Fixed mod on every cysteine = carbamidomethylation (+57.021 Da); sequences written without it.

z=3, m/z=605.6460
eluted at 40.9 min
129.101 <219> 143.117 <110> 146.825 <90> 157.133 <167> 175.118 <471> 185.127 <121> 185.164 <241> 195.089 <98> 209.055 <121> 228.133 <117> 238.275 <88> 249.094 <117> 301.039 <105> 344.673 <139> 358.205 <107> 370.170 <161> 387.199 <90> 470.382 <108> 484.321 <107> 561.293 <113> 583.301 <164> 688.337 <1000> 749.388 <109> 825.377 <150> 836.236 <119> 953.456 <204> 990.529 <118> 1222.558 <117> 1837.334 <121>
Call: LAAEHGVAIGAHPGFPDR
Confidence: 90%
Mods: none
Precursor error: -3.4 ppm
Share of listed intensity explained: 56%
Cleavages seen: 7 of 17
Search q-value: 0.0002
Source protein: Putative lactam utilization protein, UPF0271 family (ybgL, A0A0K2GCE1)
Position in protein: 52-69
Protein's organism: Nitrospira moscoviensis
Order not shown by the fragments: L1-A2, A3-A8, G10-A11, P13-F15, P16-D17
Fragment annotation:
688.337,y6
175.118,y1
953.456,y9
157.133,a2
370.170,y3-NH3
344.673,y6²⁺
185.127,b2
990.529,b11
228.133,internal GVA
749.388,b8
195.089,internal HG
387.199,y3

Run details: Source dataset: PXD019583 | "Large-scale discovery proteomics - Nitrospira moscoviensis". This one is from Nitrospira moscoviensis. Sample conditions: run type: fraction series; strain: M-1; genome: NZ_CP011801.1; material: cells; medium: NOB mineral salts medium with nitrite; setting: membrane bioreactor, steady state; extract: soluble protein fraction, high pH reversed-phase fractionated; fraction: high pH fraction 5. The protease used was trypsin. Instrument: Q Exactive.